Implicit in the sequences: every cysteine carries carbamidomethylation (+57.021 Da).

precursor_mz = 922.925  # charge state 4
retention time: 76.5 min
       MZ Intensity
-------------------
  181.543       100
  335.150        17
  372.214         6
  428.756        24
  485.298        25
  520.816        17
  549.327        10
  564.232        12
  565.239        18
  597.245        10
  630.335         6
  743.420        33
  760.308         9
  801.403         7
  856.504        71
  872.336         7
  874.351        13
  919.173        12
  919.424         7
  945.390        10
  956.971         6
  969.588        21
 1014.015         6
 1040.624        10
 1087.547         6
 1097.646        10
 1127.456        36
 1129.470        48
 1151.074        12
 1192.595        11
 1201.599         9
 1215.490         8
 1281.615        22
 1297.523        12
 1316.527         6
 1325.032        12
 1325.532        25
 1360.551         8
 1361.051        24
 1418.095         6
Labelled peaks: 335.150 -> y2 +CR; 597.245 -> y4 +FD; 760.308 -> y5 +Y; 874.351 -> y6 +N; 945.390 -> y7 +A; 1129.470 -> y9 +PS; 565.239 -> y9^2+; 1325.032 -> y22^2+; 1360.551 -> y23^2+ +A; 630.335 -> b6; 743.420 -> b7 +L; 372.214 -> b7^2+; 856.504 -> b8 +L; 428.756 -> b8^2+; 969.588 -> b9 +I; 485.298 -> b9^2+; 1040.624 -> b10 +A; 520.816 -> b10^2+; 1097.646 -> b11 +G; 549.327 -> b11^2+; 1316.527 -> y22-NH3^2+; 1325.532 -> y22^2+ iso1
Best candidate: RPYGVGLLIAGYDDM[Oxidation]GPHIFQT[Dehydrated]CPSANYFDCR (0.15) / RPYGVGLLIAGYD[Dehydrated]DM[Oxidation]GPHIFQTCPSANYFDCR (0.10) / RPYGVGLLIAGYDD[Dehydrated]M[Oxidation]GPHIFQTCPSANYFDCR (0.10)
These differ only in where the modification sits.

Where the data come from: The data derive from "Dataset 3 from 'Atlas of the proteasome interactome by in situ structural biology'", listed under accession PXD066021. This sample is of Homo sapiens origin. Proteasomes in HCT116 cells with a biotin-tagged RPN11 subunit were crosslinked in situ with SDA and UV light. Crosslinked proteasomes were pulled down and analysed by crosslinking mass spectrometry to map interactions. Crosslinked peptides were enriched by size-exclusion and strong cation exchange fractionation. Recorded for this sample: strain: HCT116; material: cells; genotype: RPN11 biotin-TEV tagged knock-in; treatment: in situ SDA UV crosslinking. The proteins were cleaved with trypsin. For these measurements the instrument was Orbitrap Eclipse.